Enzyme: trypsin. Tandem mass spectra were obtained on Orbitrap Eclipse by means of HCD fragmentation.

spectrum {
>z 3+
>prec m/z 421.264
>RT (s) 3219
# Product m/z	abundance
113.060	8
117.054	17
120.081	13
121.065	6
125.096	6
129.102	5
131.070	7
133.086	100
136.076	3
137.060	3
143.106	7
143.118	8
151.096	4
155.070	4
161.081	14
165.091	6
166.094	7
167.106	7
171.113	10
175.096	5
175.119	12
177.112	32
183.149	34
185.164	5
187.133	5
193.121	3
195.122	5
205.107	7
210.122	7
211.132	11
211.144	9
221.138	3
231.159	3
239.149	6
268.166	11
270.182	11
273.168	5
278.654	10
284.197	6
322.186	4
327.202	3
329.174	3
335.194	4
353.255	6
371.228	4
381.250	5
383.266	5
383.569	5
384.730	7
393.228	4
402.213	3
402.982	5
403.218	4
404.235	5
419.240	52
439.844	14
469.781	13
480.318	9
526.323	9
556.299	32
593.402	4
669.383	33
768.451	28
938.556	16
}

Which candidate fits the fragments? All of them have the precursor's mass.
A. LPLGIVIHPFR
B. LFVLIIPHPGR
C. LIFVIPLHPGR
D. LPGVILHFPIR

The peptide is LPLGIVIHPFR (A). Series b and y, matched ions: 16 for A, 1 for B, 1 for C and 8 for D.

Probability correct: 99%
Assigned peaks: y_1 at 175.119, y_2 at 322.186, y_3 at 419.240, y_3++ at 210.122, y_4 at 556.299, y_4++ at 278.654, y_5 at 669.383, y_5++ at 335.194, y_6 at 768.451, y_6++ at 384.730, y_8 at 938.556, y_8++ at 469.781, y_9++ at 526.323, y_10+++ at 383.569, b_2 at 211.144, b_4 at 381.250, b_6 at 593.402, y_3-NH3 at 402.213, a_2 at 183.149, a_4 at 353.255, LG-CO internal at 143.118, LG internal at 171.113, PLG internal at 268.166, GIV internal at 270.182, LGI internal at 284.197, LGIV internal at 383.266, PLGIV internal at 480.318, Imm-F at 120.081